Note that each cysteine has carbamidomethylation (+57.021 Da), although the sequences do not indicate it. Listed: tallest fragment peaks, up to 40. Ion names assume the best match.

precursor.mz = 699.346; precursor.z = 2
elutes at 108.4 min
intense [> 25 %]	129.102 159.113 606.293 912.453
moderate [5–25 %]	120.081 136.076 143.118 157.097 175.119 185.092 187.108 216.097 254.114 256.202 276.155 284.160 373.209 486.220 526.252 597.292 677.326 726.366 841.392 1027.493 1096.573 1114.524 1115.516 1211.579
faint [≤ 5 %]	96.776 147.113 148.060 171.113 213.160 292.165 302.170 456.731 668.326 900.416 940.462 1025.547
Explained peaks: 148.060 [y1]; 276.155 [y2]; 526.252 [y4]; 726.366 [y6]; 841.392 [y7]; 940.462 [y8]; 1027.493 [y9]; 1114.524 [y10]; 1211.579 [y11]; 606.293 [y11++]; 187.108 [b2]; 284.160 [b3]; 597.292 [y11-H2O++]; 159.113 [a2]; 157.097 [int. PS-CO]; 185.092 [int. PS]; 292.165 [int. YK]; 486.220 [int. PSSVD]; 136.076 [imm Y]
Candidates, best first:
- SVPSSVDSISYKE, secure
Mods: none
Calculated mass: 1396.6722 Da
Explained intensity: 62%
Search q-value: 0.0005
Measured neutral mass: 1396.677 Da
Specificity: one end was not made by the enzyme
Order taken from the database: S1-V2, S8-I9, S10-Y11

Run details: Recorded for this sample: organism: Synechococcus; treatment: cyanophage infection. The proteins underwent trypsin digestion. Which instrument and fragmentation? Q Exactive and HCD.